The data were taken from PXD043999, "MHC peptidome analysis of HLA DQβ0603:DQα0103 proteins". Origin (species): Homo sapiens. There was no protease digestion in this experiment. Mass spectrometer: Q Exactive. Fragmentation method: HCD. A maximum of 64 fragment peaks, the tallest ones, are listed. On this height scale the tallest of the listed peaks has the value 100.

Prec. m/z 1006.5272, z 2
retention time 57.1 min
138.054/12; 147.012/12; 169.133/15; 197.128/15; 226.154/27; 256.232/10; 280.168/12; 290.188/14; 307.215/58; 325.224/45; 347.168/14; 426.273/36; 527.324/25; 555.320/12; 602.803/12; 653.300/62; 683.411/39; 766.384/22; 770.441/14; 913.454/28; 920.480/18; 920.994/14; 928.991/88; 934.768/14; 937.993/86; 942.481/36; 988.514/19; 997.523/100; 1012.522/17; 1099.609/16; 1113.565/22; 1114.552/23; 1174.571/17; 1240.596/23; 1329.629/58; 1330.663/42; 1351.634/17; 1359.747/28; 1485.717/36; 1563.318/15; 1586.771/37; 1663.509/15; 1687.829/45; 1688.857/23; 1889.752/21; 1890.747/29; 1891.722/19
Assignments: 653.30 (y5), 766.38 (y6), 913.45 (y7), 1012.52 (y8), 1113.57 (y9), 1329.63 (y11), 1485.72 (y13), 1586.77 (y14), 1687.83 (y15), 942.48 (y17++), 226.15 (b2), 325.22 (b3), 426.27 (b4), 527.32 (b5), 683.41 (b7), 770.44 (b8), 1099.61 (b11), 1359.75 (b13), 928.99 (b17++), 307.22 (b3-H2O), 920.48 (b17-NH3++), 997.52 (parent-H2O++), 169.13 (int(PV-CO)), 197.13 (int(PV))
Possible sequences: {"KPVTTGVSETVFLPREDH": "almost certain"}
Chemical formula: C89H142N24O29 | Precursor error: +1.2 ppm | Intensity explained: 65% | Cleavages seen: 13 of 17 | Protein: HLA class II histocompatibility antigen, DR alpha chain (HLA-DRA, P01903) | Protein's organism: Homo sapiens | Observed mass: 2011.040 Da